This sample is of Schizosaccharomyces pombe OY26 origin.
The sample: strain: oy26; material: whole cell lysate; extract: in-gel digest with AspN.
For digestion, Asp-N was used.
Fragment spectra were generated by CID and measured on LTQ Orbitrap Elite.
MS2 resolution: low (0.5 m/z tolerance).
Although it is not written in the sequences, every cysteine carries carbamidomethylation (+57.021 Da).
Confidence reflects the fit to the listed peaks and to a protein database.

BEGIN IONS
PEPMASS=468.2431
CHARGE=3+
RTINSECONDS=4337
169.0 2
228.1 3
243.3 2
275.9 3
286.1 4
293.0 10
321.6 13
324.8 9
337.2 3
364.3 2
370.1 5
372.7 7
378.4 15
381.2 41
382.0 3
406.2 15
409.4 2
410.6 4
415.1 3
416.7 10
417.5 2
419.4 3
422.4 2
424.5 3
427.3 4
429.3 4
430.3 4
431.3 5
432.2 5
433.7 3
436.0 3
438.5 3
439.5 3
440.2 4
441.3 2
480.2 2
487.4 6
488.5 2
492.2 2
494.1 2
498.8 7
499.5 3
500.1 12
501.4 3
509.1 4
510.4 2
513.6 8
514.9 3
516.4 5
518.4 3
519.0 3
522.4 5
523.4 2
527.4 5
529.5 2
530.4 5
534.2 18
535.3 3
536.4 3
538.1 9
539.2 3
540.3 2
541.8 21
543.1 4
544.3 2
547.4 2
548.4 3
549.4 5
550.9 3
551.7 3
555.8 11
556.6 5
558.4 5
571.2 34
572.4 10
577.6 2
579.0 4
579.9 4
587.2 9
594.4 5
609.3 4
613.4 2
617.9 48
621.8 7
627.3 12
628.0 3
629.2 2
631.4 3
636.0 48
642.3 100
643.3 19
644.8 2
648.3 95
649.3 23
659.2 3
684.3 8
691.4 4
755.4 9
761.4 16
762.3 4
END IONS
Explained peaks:
mz,ion
293.0,y2
406.2,y3
534.2,y4
648.3,y5
324.8,y5²⁺
761.4,y6
381.2,y6²⁺
416.7,y7²⁺
617.9,y11²⁺
337.2,b4
500.1,b5
571.2,b6
642.3,b7
321.6,b7²⁺
755.4,b8
378.4,b8²⁺
555.8,b11²⁺
636.0,b12²⁺
627.3,b12-NH3²⁺ or b12-H2O²⁺
535.3,y4 13C
572.4,b6 13C
643.3,b7 13C
649.3,y5 13C
762.3,y6 13C
Interpretation: APPAYAAINKLCN
Assignment confidence: 99%
Mass error: -0.0 ppm; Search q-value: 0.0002; Source protein: Non-selective voltage-gated ion channel (por1, Q9P544); Residues: 2-14; Species: Schizosaccharomyces pombe; Precursor neutral mass: 1401.707 Da; Order not fixed by the main ion series: A1-P2, P3-A4